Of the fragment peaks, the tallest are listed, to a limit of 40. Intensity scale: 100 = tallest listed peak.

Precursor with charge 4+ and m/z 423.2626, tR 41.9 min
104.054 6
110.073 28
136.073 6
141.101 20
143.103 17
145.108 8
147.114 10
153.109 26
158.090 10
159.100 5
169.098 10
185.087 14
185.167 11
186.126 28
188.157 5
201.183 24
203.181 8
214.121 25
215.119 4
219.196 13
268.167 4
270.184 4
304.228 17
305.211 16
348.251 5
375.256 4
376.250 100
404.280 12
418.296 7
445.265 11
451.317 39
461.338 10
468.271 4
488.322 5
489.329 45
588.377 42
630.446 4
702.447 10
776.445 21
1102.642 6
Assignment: (itraq8)-AIVNVIGMHK(itraq8) 99%
Modified residues: an iTRAQ 8-plex tag on the N-terminus and an iTRAQ 8-plex tag on K10 | Molecular formula: C62[13C]14H132N20[15N]2O18S | Error: -0.5 ppm | Bond coverage: 7 of 9 | From protein: Splicing factor 3B subunit 1 (SF3B1, O75533) | Protein positions: 999-1008 | Observed mass: 1689.021 Da | Residues whose order the peaks leave open: V3-N4, G7-M8
Matched peaks: imm(M) 104.054 | imm(H) 110.073 | internal VIG 270.184 | cleaved tag 305.211 | a1 348.251 | b1 376.250 | y5 2+ 445.265 | y1 451.317 | a2 461.338 | b2 489.329 | y2 588.377 | b4 702.447 | y4 776.445 | b8 1102.642

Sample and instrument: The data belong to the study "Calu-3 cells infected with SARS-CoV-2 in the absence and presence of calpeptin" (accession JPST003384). This sample is of Homo sapiens origin. The sample: strain: Calu-3; material: cells. The protein sample was treated with trypsin for digestion. Instrument = TripleTOF 5600.